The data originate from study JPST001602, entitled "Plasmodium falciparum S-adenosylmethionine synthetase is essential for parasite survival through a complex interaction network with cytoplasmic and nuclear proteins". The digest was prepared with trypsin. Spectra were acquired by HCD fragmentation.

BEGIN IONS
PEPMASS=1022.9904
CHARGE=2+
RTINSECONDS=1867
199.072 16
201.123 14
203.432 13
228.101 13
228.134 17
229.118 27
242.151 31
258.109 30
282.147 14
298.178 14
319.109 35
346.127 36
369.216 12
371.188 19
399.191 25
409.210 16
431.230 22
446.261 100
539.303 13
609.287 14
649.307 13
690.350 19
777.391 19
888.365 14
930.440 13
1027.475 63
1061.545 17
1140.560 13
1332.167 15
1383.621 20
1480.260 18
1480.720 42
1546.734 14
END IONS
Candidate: IQEQYENLPSTFESTMK
How sure: 90%
Mods: none
Molecular formula: C89H137N21O32S
Precursor mass error: +9.9 ppm
Share of listed intensity explained: 26%
Cleavages seen: 7 of 16
Observed mass: 2043.966 Da
Assigned peaks: 242.151 b2, 298.178 int LPS, 371.188 b3, 888.365 b7-NH3, 930.440 y8, 1027.475 y9, 1140.560 y10, 1383.621 y12, 1546.734 y13